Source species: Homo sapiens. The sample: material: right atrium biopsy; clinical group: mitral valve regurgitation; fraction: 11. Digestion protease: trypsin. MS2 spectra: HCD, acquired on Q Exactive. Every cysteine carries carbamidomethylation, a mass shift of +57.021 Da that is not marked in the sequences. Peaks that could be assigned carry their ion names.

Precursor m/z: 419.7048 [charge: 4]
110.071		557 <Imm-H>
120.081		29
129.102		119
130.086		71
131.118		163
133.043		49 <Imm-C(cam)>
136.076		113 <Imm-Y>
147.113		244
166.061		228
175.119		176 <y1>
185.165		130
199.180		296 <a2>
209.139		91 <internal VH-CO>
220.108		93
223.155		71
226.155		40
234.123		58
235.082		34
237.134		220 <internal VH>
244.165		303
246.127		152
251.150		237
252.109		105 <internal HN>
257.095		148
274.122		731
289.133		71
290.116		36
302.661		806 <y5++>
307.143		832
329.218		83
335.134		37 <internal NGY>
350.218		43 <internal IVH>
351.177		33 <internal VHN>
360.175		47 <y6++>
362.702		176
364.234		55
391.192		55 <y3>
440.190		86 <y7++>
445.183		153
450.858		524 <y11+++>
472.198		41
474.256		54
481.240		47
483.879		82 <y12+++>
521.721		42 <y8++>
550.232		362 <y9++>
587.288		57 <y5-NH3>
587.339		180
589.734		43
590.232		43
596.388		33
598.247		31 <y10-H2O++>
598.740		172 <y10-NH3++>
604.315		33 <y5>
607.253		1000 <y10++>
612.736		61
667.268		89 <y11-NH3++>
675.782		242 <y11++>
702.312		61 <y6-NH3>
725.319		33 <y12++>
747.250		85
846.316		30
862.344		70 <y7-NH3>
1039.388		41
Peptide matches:
1. LIVHNGYCDGRSER (very strong)
PTMs: only the fixed ones | Calculated mass: 1674.7896 Da | Organism: Homo sapiens | Neutral mass: 1674.790 Da | Order taken from the database: G10-R11, S12-E13